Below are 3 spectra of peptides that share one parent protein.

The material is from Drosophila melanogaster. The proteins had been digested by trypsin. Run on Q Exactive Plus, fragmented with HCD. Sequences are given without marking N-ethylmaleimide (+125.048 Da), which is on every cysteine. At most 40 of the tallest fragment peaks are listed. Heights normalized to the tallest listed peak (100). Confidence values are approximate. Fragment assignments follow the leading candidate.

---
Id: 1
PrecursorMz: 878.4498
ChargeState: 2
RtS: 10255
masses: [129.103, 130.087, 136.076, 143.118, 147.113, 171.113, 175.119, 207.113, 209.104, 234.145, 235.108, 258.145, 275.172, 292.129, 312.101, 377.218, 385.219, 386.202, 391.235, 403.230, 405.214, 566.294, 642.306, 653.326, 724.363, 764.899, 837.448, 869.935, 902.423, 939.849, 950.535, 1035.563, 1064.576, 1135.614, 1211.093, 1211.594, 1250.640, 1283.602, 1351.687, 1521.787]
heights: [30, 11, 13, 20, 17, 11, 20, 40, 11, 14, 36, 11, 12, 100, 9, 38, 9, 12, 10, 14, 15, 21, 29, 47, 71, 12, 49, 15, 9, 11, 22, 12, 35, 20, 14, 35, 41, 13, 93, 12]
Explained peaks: 292.129 b3, 1351.687 y12, 724.363 y6, 837.448 y7, 653.326 y5, 1250.640 y11, 207.113 a2, 377.218 a4, 235.108 b2, 1064.576 y9, 129.103 y1-H2O, 950.535 y8, 566.294 y4, 1135.614 y10, 143.118 internal-GI-CO, 147.113 y1, 405.214 b4, 869.935 parent-NH3++, 403.230 y3, 136.076 Y immonium, 1521.787 y14, 386.202 y3-NH3, 275.172 y2, 130.087 y1-NH3, 171.113 internal-GI, 258.145 y2-NH3, 902.423 b9-NH3, 385.219 y3-H2O
Possible peptides:
1. SFGITDANLLASYQQK 99%

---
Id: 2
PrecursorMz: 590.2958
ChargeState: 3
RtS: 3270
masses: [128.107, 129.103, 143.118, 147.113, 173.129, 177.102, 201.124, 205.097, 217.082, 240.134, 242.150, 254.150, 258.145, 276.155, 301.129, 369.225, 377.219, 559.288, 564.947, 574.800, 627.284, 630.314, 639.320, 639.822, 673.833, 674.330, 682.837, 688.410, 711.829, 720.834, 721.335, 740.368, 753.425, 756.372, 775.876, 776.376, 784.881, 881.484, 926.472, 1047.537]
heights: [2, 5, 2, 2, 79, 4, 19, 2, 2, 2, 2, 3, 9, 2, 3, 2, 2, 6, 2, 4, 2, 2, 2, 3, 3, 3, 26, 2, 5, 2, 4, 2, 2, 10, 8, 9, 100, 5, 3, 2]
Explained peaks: 784.881 y13++, 173.129 a2, 682.837 y11++, 201.124 b2, 756.372 y12++, 258.145 b3, 776.376 y13-H2O++ iso1, 775.876 y13-H2O++, 129.103 y1-H2O, 177.102 internal-GF-CO, 574.800 y9++, 639.822 y10++ iso1, 674.330 y11-H2O++ iso1, 673.833 y11-H2O++, 639.320 y10++, 276.155 y2, 205.097 internal-GF, 147.113 y1, 688.410 y5, 1047.537 y8, 217.082 internal-SE, 630.314 y10-H2O++, 240.134 b3-H2O
Possible peptides:
1. SLGFSETTEERQKEK 99%

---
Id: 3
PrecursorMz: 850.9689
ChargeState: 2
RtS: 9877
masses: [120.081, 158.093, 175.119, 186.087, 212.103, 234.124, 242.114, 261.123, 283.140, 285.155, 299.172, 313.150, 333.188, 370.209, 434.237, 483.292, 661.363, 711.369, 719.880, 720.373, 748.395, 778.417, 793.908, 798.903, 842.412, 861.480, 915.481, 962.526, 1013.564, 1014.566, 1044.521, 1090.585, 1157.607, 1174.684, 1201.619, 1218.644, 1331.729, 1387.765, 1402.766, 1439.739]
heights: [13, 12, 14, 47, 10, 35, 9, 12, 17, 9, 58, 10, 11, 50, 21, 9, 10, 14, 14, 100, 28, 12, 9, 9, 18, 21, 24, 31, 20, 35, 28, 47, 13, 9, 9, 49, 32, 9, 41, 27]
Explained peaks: 299.172 b3, 370.209 b4, 1218.644 y11, 186.087 b2, 1090.585 y10, 1402.766 y13, 1331.729 y12, 962.526 y9, 748.395 y7, 434.237 y4, 861.480 y8, 175.119 y1, 158.093 a2, 333.188 y3, 661.363 y6, 483.292 b5, 1201.619 y11-NH3
Possible peptides:
1. NAIALQQTLSNITASR 99%

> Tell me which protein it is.
Exocyst complex component 4 (Sec8, Q9VNH6).

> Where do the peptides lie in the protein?
SLGFSETTEERQKEK (32-46), NAIALQQTLSNITASR (893-908), SFGITDANLLASYQQK (955-970).

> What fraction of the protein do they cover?
In residues: 47 of 985, or 5%.